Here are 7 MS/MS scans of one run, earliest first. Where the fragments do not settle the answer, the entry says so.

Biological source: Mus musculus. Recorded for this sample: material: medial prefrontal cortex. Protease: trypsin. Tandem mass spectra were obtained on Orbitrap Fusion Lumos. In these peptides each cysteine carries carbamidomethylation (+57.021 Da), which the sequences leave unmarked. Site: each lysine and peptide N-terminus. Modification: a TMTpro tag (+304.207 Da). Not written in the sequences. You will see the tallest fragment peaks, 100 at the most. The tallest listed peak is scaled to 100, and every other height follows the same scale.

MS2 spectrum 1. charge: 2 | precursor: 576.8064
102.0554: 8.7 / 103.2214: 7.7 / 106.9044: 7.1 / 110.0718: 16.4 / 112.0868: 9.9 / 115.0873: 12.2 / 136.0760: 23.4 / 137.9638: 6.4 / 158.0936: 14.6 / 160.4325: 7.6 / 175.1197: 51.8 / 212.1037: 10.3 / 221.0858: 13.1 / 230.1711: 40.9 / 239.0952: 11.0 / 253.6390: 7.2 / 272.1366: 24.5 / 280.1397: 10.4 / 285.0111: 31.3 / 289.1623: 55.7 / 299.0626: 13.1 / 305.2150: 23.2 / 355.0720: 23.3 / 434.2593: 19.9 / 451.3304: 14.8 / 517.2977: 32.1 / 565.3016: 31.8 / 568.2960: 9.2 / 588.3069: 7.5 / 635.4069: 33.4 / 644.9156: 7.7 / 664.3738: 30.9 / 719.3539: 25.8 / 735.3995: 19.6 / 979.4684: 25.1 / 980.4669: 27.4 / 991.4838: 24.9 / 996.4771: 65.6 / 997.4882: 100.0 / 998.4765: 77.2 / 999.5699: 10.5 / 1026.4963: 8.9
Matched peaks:
Imm-E	102.0554
Imm-R-NH3	112.0868
y_1-NH3	158.0936
y_1	175.1197
y_2-NH3	272.1366
y_2	289.1623
intact tag	305.2150
b_1	434.2593
b_2	565.3016
parent-NH3++	568.2960
y_5	588.3069
b_3	664.3738
y_6	719.3539
b_4	735.3995
Call: EMVAENR
Posterior probability: 85%
Chemical formula: C41[13C]7H82N12[15N]2O16S
Explained intensity: 33%
Bonds covered: 6 of 6
Species: Mus musculus
Neutral mass: 1151.598 Da

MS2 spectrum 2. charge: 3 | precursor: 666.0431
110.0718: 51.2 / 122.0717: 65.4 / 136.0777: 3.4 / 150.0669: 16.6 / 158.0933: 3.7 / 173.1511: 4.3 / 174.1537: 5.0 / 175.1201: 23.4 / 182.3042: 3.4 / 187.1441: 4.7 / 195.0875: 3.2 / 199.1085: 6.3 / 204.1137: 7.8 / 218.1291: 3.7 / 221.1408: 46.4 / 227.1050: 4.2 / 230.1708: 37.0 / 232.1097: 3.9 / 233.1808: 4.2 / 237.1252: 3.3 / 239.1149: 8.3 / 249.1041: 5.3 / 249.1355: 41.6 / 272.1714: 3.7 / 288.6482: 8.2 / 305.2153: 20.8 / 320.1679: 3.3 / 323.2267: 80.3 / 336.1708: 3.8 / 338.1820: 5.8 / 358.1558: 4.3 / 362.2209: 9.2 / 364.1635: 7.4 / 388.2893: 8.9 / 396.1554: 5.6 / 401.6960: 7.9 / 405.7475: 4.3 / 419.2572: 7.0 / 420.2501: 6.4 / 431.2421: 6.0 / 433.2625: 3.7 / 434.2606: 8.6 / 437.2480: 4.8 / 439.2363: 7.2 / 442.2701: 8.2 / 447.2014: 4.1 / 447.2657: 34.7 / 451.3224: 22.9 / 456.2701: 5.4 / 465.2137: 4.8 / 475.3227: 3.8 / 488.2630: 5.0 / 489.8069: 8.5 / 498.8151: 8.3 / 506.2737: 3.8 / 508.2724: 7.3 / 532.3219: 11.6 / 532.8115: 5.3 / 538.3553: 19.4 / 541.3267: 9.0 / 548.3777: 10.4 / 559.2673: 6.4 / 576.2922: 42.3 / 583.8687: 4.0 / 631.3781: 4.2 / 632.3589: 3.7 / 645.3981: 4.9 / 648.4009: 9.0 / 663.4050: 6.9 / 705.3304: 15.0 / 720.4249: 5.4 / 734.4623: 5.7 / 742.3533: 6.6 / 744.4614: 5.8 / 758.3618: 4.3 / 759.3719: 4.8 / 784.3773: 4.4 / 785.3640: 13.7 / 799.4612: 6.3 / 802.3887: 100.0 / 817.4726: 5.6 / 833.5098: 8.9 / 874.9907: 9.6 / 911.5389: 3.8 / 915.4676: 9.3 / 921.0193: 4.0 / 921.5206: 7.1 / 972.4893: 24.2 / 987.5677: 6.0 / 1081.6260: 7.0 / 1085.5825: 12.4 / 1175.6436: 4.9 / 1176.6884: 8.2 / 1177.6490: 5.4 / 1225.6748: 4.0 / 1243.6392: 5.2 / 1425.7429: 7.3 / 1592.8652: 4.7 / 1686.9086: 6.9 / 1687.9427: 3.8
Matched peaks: nothing assigned
Call: no peptide assigned
Neutral mass: 1995.107 Da

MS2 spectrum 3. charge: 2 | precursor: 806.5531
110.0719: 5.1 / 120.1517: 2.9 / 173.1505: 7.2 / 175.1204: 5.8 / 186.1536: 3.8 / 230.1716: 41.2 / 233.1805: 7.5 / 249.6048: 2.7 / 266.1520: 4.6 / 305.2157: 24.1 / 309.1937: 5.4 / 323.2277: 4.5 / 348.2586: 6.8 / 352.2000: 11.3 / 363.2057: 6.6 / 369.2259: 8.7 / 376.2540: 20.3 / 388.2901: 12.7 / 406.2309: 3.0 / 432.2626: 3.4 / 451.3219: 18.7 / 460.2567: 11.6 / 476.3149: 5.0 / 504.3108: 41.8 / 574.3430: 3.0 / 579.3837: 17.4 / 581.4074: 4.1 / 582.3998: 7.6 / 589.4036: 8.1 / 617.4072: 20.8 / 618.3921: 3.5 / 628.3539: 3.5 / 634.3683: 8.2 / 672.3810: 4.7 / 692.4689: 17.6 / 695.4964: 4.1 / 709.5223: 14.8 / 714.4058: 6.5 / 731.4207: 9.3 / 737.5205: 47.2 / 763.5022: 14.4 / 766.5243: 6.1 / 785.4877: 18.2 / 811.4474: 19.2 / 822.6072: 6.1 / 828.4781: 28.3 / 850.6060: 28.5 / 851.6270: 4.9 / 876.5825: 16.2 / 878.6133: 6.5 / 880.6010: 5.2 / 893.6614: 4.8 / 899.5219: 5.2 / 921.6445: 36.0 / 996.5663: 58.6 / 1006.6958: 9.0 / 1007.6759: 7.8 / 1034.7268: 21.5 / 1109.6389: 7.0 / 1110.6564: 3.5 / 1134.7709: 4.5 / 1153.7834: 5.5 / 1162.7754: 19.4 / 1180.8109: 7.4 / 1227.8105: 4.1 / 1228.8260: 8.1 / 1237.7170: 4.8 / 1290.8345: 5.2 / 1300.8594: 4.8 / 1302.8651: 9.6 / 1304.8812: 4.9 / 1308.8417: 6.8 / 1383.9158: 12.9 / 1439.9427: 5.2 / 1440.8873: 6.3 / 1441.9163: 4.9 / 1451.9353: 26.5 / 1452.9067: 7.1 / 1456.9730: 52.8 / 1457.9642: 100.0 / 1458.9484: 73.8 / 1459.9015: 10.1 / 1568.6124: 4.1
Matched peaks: nothing assigned
Call: not identified
Neutral mass: 1611.092 Da
Seems to contain ions of: AQLPAPPPPAPPR, charge 2, m/z 806.98; its peaks: y_1 175.1204, y_3 369.2259, b_2 504.3108, y_6 634.3683, y_7 731.4207, b_5 785.4877, y_8 828.4781, y_10 996.5663

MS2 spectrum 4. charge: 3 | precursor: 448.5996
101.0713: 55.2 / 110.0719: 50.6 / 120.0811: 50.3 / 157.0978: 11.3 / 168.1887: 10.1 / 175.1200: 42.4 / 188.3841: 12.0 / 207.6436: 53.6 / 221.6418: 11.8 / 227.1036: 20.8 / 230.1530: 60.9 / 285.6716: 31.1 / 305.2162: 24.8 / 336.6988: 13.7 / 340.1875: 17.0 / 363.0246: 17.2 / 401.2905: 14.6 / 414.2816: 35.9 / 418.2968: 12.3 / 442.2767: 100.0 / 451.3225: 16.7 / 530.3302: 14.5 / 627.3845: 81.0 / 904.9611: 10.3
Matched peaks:
Imm-Q	101.0713
Imm-H	110.0719
Imm-F	120.0811
y_1	175.1200
b_1++	221.6418
int(PE)	227.1036
b_2++	285.6716
intact tag	305.2162
int(PEI)	340.1875
y_3	401.2905
a_1	414.2816
b_1	442.2767
y_4	530.3302
y_5	627.3845
Call: HQFPEILR
Posterior probability: 90%
Chemical formula: C56[13C]7H99N15[15N]2O15
Explained intensity: 72%
Bonds covered: 6 of 7
Species: Mus musculus
Neutral mass: 1342.777 Da

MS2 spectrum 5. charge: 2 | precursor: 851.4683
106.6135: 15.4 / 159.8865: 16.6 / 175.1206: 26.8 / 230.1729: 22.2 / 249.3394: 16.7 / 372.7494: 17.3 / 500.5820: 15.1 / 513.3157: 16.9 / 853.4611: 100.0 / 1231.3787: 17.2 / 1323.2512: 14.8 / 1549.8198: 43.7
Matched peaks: nothing assigned
Call: not identified
Neutral mass: 1700.922 Da

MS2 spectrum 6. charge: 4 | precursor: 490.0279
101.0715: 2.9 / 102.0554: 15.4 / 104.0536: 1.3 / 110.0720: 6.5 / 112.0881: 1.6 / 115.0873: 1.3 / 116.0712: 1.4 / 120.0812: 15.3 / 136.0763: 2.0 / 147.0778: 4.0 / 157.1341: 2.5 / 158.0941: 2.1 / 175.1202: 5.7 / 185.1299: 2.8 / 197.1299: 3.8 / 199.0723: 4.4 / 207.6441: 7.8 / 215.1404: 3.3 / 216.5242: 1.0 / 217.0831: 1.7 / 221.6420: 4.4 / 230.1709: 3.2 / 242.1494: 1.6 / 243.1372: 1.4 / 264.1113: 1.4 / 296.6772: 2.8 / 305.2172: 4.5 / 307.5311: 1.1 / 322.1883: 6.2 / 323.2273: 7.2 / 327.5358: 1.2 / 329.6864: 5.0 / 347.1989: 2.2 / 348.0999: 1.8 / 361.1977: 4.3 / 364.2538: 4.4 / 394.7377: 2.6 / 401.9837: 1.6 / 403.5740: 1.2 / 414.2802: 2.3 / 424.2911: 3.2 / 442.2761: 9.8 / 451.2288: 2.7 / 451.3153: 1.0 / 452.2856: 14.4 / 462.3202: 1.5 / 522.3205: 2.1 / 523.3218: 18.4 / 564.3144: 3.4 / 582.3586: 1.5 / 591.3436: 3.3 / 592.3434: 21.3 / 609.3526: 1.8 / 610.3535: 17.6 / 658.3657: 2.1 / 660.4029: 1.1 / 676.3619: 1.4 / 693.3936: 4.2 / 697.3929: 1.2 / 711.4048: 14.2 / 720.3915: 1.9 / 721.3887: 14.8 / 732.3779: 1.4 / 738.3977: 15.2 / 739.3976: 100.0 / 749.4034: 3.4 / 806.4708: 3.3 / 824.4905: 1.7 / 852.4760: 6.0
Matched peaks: nothing assigned
Call: unassigned
Neutral mass: 1956.082 Da

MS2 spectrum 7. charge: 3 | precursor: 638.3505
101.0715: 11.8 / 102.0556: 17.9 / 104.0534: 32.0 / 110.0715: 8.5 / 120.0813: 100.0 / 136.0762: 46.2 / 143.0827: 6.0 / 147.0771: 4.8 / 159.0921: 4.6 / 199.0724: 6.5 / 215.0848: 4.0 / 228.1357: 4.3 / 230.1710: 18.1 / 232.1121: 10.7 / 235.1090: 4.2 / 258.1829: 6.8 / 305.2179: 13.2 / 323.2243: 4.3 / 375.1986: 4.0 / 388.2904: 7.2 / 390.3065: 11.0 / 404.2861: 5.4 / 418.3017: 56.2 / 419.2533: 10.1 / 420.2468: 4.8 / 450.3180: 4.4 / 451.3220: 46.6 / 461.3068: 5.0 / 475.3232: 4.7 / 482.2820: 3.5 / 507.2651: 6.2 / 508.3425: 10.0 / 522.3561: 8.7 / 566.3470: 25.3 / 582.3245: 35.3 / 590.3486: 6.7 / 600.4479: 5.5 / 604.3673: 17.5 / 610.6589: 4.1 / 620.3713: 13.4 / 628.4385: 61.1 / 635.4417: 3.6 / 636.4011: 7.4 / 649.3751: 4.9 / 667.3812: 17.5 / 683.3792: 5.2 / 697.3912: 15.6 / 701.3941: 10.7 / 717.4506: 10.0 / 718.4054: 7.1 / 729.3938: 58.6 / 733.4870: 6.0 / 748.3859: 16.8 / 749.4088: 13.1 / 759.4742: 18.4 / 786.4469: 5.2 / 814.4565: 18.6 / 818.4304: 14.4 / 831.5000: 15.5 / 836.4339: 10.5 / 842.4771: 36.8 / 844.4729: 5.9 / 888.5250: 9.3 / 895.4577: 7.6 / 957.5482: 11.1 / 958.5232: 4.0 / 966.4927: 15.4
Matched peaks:
Imm-M	104.0534
Imm-F	120.0813
Imm-Y	136.0762
intact tag	305.2179
b_1	419.2533
y_1	451.3220
y_2	566.3470
b_2	582.3245
y_3	697.3912
a_3	701.3941
b_3	729.3938
b_4	842.4771
Call: NYFLLSSSMDK
Posterior probability: 75%
Neutral mass: 1912.030 Da
Likely also present: EQADFAIEALAK, charge 3, m/z 638.70; its peaks: y_2 522.3561, y_3 635.4417, b_4 748.3859, b_5 895.4577, b_6 966.4927